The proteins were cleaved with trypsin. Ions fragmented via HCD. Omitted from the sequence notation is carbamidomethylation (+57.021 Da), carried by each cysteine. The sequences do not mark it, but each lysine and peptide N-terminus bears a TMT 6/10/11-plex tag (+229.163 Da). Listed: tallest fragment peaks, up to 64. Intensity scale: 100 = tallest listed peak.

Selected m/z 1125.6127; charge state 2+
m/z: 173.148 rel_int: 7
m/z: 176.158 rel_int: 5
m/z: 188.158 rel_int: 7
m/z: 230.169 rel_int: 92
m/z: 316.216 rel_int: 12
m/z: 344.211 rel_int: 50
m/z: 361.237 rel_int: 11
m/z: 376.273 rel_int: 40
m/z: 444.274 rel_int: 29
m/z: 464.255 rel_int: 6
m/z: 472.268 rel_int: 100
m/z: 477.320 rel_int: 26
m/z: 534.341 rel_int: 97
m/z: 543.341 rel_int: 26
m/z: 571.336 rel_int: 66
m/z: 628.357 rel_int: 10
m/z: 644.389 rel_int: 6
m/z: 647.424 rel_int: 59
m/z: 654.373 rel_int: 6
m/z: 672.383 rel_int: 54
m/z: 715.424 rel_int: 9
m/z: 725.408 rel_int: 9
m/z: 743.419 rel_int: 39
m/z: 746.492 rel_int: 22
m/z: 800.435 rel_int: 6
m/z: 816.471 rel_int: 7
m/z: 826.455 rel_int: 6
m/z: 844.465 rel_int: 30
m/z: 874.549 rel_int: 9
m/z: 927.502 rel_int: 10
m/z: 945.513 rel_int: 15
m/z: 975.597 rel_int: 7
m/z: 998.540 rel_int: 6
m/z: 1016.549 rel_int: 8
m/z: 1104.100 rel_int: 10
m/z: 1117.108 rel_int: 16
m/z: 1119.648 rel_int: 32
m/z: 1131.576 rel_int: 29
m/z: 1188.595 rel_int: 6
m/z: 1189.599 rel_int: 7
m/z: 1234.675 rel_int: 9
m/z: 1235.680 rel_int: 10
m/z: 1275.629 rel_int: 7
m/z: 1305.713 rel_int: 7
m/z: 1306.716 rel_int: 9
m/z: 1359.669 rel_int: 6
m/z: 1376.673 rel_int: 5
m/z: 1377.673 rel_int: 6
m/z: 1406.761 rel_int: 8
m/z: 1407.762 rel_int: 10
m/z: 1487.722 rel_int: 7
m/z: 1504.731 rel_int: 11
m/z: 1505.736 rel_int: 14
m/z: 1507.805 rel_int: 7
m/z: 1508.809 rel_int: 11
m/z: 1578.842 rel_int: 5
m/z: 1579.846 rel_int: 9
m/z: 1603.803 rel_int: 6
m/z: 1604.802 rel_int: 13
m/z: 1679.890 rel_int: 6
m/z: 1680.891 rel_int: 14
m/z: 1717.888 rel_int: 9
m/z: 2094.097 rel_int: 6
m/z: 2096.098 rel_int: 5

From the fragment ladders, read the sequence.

Converting the precursor at m/z 1125.6127 (2+) to neutral mass gives 2249.211 Da.

The y ladder begins at 19.018 (water plus a proton) and is read from the C-terminus:
y1 376.273: +357.255 = K(+229.16)
y2 477.320: +101.047 = T
y3 534.341: +57.021 = G
y4 647.424: +113.083 = L/I
y5 746.492: +99.068 = V
y6 874.549: +128.057 = Q
y7 975.597: +101.048 = T
y9 1119.648: +144.051 = a gap that may be G + S (this step gives no order)
y10 1234.675: +115.027 = D
y11 1305.713: +71.038 = A
y12 1406.761: +101.048 = T
y13 1507.805: +101.044 = T
y14 1578.842: +71.037 = A
y15 1679.890: +101.048 = T
The gap from the last y ion to the whole peptide (MH+) is 570.33, which corresponds to unidentified residues

b-ion ladder, read starting at the N-terminus, from a single proton (1.007):
b1 344.211: +343.204 = N with the terminal +229.16
b2 472.268: +128.057 = Q
b3 571.336: +99.068 = V
b4 672.383: +101.047 = T
b5 743.419: +71.036 = A
b6 844.465: +101.046 = T
b7 945.513: +101.048 = T
b8 1016.549: +71.036 = A
b9 1131.576: +115.027 = D
b10 1188.595: +57.019 = G
b11 1275.629: +87.034 = S
b12 1376.673: +101.044 = T
b13 1504.731: +128.058 = Q
b14 1603.803: +99.072 = V

Peptide matched to the spectrum: NQVTATTADGSTQVIGTK, computed mass 2249.227 Da. The ladders do not distinguish L from I.

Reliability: near certain
Annotation: b2 472.268, y3 534.341, tag ion 230.169, b3 571.336, y4 647.424, b4 672.383, b1 344.211, y1 376.273, b5 743.419, y9 1119.648, b6 844.465, b9 1131.576, a2 444.274, a3 543.341, y2 477.320, y5 746.492, precursor-NH3^2 1117.108, b7 945.513, b13 isotope 1505.736, a1 316.216, b13 1504.731, y13 isotope 1508.809, y12 isotope 1407.762, b7-H2O 927.502, y10 isotope 1235.680, y10 1234.675, y6 874.549, y14 isotope 1579.846, y11 isotope 1306.716, b5-H2O 725.408, a5 715.424, b8 1016.549, y12 1406.761, y7 975.597, a6 816.471, b10 isotope 1189.599, y13 1507.805, b11 1275.629, y11 1305.713, b6-H2O 826.455, y15 1679.890, b4-H2O 654.373, b10 1188.595, b14 1603.803, b8-H2O 998.540, a4 644.389, b12 isotope 1377.673, b12 1376.673, y14 1578.842